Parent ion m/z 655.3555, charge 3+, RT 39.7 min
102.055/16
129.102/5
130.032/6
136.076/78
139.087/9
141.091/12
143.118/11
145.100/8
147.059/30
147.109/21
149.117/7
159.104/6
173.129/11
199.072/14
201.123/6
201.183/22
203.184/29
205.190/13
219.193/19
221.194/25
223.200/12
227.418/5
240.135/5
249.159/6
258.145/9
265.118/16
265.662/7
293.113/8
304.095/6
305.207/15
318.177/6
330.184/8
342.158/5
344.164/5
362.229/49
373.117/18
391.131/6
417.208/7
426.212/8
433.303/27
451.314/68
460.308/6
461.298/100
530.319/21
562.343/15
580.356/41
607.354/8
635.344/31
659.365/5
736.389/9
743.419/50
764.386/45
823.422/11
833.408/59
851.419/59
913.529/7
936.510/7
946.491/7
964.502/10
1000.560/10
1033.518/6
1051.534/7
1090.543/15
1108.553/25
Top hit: [iTRAQ8plex]-GVC[Propionamide]ESISGIYEK[iTRAQ8plex], probable
Modifications: an iTRAQ 8-plex tag on the N-terminus, propionamide on C3 and an iTRAQ 8-plex tag on K12 | Molecular formula: C72[13C]14H142N20[15N]2O27S | Monoisotopic mass: 1963.0546 Da | Mass error: -5.0 ppm | Cleavages seen: 11 of 11 | Protein: Protein AMBP (AMBP, A0A8C2QU99) | Protein positions: 89-100 | Organism: Capra hircus | Residues whose order the peaks leave open: none
Annotation:
102.055/16 "immonium E"
129.102/5 "?"
130.032/6 "?"
136.076/78 "immonium Y"
139.087/9 "?"
141.091/12 "?"
143.118/11 "?"
145.100/8 "?"
147.059/30 "?"
147.109/21 "?"
149.117/7 "?"
159.104/6 "?"
173.129/11 "int SI-CO"
199.072/14 "?"
201.123/6 "int SI"
201.183/22 "?"
203.184/29 "?"
205.190/13 "?"
219.193/19 "?"
221.194/25 "?"
223.200/12 "?"
227.418/5 "?"
240.135/5 "int ISG-H2O"
249.159/6 "?"
258.145/9 "int ISG"
265.118/16 "int YE-CO"
265.662/7 "?"
293.113/8 "int YE"
304.095/6 "int C[Propionamide]E"
305.207/15 "?"
318.177/6 "?"
330.184/8 "?"
342.158/5 "?"
344.164/5 "?"
362.229/49 "b1"
373.117/18 "?"
391.131/6 "?"
417.208/7 "?"
426.212/8 "?"
433.303/27 "a2"
451.314/68 "y1"
460.308/6 "?"
461.298/100 "b2"
530.319/21 "?"
562.343/15 "y2-H2O"
580.356/41 "y2"
607.354/8 "a3"
635.344/31 "b3"
659.365/5 "?"
736.389/9 "a4"
743.419/50 "y3"
764.386/45 "b4"
823.422/11 "a5"
833.408/59 "b5-H2O"
851.419/59 "b5"
913.529/7 "y5"
936.510/7 "a6"
946.491/7 "b6-H2O"
964.502/10 "b6"
1000.560/10 "y6"
1033.518/6 "b7-H2O"
1051.534/7 "b7"
1090.543/15 "b8-H2O"
1108.553/25 "b8"

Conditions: The analysed material came from Capra hircus. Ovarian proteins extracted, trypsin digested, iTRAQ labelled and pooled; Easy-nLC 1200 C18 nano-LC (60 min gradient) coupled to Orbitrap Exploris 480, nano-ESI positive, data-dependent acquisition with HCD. Sample details: strain: Anhui white goat; material: ovary; itraq mix: prepubertal and pubertal ovaries. The proteins had been digested by trypsin.